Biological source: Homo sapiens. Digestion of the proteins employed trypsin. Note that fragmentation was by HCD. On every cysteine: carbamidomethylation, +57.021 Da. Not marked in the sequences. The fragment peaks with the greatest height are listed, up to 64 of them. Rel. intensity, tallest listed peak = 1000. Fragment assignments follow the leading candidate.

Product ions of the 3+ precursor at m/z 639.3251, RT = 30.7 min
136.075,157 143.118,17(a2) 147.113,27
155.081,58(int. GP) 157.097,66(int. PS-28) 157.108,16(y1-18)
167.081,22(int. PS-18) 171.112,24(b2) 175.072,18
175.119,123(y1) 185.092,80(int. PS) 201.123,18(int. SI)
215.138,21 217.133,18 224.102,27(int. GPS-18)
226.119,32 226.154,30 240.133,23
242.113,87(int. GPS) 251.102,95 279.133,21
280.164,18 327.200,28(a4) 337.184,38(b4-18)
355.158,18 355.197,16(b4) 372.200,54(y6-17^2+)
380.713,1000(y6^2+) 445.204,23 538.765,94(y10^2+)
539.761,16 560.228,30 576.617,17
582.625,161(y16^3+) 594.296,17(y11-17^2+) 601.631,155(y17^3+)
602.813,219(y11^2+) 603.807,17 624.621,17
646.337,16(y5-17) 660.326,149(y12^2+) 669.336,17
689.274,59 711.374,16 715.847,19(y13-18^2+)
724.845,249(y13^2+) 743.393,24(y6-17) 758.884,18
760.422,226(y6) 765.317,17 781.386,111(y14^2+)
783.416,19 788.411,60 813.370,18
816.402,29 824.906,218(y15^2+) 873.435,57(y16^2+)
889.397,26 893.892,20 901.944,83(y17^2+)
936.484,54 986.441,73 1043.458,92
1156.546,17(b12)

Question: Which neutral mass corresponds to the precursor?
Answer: M = (m/z − 1.00728) × 3 = 1914.953 Da.

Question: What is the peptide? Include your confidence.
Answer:
1) LGPSIEDKGSGDPFGRQR (0.99)